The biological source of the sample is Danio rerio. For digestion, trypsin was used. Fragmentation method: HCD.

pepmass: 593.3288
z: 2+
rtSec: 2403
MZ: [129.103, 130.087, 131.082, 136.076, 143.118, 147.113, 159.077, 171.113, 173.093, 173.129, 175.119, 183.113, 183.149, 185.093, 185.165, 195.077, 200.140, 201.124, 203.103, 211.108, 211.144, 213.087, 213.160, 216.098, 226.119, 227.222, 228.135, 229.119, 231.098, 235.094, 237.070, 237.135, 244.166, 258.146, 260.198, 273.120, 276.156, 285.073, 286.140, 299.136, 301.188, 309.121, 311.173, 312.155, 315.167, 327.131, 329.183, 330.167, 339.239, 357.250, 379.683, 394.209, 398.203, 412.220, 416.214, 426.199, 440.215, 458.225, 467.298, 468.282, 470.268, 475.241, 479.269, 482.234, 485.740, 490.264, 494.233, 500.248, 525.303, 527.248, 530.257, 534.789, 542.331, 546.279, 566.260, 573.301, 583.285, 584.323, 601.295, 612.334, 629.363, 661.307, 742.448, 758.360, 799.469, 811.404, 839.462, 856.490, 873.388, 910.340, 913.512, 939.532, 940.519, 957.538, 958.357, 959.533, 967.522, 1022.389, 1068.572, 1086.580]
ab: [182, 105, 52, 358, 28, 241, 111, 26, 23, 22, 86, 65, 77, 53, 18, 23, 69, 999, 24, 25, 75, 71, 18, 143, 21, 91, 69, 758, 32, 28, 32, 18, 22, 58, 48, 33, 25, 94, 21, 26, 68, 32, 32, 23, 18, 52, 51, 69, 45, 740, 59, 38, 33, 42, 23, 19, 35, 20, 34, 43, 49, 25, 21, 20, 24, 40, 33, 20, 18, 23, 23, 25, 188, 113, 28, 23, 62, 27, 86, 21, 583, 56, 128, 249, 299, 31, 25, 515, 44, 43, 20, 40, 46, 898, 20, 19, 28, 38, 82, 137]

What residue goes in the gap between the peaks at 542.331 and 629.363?
A gap of 87.032 fits serine (S), residue mass 87.032.

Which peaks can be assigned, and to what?
y1 +K 147.113 | y2 +L 260.198 | y3 +P 357.250 | y5 +GQ 542.331 | y6 +S 629.363 | y7 +L 742.448 | y8 +G 799.469 | y9 +G 856.490 | y10 +T 957.538 | y10(2+) 479.269 | y11 +E 1086.580 | b2 +VE 229.119 | b3 +T 330.167 | y1-18 129.103 | y1-17 130.087 | y3-18 339.239 | y4-18 467.298 | y4-17 468.282 | y5-17 525.303 | y6-17 612.334 | y9-17 839.462 | y10-18 939.532 | y10-17 940.519 | y10-18(2+) 470.268 | y11-18 1068.572 | y11-18(2+) 534.789 | b2-18 211.108 | b3-18 312.155 | b5-18 426.199 | b9-18 811.404 | a2 201.124 | p-18(2+) 584.323 | TG-28 internal 131.082 | GL-28 internal 143.118 | TG internal 159.077 | GL internal 171.113 | PL-28 internal 183.149 | ET-28 internal 203.103 | PL internal 211.144 | ET-18 internal 213.087 | TGG internal 216.098 | QP internal 226.119 | GGL internal 228.135 | ET internal 231.098 | GLS internal 258.146 | SGQ internal 273.120 | GGLS internal 315.167 | TGGL internal 329.183

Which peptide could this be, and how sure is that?
VETGGLSGQPLK
Confidence in the match: 99%
Competing matches: none in contention

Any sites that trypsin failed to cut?
None were missed.

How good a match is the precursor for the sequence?
The mass error is +2.5 ppm, as the calculated m/z is 593.3273.

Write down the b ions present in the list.
b2 and b3.